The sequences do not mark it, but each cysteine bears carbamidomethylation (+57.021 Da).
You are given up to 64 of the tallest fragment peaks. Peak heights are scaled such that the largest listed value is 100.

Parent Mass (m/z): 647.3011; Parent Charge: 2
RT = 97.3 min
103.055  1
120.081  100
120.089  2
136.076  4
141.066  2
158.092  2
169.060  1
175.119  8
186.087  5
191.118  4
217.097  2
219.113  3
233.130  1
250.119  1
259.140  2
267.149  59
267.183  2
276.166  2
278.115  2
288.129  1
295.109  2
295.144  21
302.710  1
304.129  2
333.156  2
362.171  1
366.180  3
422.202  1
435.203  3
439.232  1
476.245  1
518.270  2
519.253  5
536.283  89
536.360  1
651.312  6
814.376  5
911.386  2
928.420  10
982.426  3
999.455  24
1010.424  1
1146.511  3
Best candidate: FFANYDPYTR
Confidence: high
PTMs: none
Elemental formula: C62H80N14O17
Precursor mass error: +3.9 ppm
Matched intensity: 94%
Backbone bonds with an ion: 9 of 9
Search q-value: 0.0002
Neutral mass: 1292.588 Da
Fragment annotation:
120.081: F immonium
136.076: Y immonium
158.092: y1-NH3
175.119: y1
186.087: internal-AN
191.118: internal-FA-CO
219.113: internal-FA
250.119: internal-NY-CO
259.140: y2-NH3
267.149: a2
276.166: y2
278.115: internal-NY
295.144: b2
333.156: internal-FAN
362.171: internal-PYT
366.180: b3
422.202: y3-NH3
439.232: y3
518.270: y4-H2O
519.253: y4-NH3
536.283: y4
651.312: y5
814.376: y6
911.386: y7-NH3
928.420: y7
982.426: y8-NH3
999.455: y8
1146.511: y9

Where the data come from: The study's record names Caenorhabditis elegans and Homo sapiens. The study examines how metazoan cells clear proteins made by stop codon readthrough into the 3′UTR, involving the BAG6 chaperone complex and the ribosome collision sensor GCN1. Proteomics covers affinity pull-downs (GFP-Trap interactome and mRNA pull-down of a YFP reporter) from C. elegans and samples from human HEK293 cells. The digest was prepared with trypsin. Data were collected with HCD fragmentation on Q Exactive HF.